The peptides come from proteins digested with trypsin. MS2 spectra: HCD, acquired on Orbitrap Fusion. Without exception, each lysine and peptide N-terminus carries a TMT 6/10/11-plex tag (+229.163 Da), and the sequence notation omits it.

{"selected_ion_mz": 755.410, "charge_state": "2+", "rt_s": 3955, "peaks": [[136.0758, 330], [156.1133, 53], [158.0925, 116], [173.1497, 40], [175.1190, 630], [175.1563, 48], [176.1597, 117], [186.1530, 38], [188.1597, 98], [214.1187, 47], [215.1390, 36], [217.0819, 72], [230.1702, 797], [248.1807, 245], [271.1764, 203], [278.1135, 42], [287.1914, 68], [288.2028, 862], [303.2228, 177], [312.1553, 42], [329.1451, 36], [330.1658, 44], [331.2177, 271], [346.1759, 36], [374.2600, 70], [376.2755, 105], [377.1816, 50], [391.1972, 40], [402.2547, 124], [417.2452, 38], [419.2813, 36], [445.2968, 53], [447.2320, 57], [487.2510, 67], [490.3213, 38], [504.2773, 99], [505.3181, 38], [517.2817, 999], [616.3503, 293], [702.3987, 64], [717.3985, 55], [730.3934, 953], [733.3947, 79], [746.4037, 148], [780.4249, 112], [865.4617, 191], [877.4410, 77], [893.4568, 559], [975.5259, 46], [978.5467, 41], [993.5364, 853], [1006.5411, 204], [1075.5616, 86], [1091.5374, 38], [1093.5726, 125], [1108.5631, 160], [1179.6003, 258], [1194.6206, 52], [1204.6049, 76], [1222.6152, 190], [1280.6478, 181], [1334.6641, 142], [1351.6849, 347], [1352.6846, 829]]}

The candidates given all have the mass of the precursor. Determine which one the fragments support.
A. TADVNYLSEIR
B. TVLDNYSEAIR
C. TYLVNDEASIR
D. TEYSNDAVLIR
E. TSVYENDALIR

The answer is TADVNYLSEIR, option A. Looking at matched b and y ions, we get 17 for A, 5 for B, 5 for C, 5 for D and 5 for E.

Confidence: almost certain
Interpreted peaks:
175.1190,y1
288.2028,y2
417.2452,y3
504.2773,y4
780.4249,y6
993.5364,y8
1108.5631,y9
1179.6003,y10
331.2177,b1
402.2547,b2
517.2817,b3
616.3503,b4
730.3934,b5
893.4568,b6
1006.5411,b7
1093.5726,b8
1222.6152,b9
158.0925,y1-NH3
271.1764,y2-NH3
487.2510,y4-NH3
877.4410,y7-NH3
975.5259,y8-H2O
1091.5374,y9-NH3
1075.5616,b8-H2O
1204.6049,b9-H2O
303.2228,a1
374.2600,a2
702.3987,a5
865.4617,a6
978.5467,a7
1194.6206,a9
746.4037,p-H2O++
214.1187,int(VN)
217.0819,int(SE)
278.1135,int(NY)
312.1553,int(LSE-H2O)
329.1451,int(DVN)
330.1658,int(LSE)
377.1816,int(VNY)
391.1972,int(NYL)
136.0758,imm(Y)
230.1702,whole tag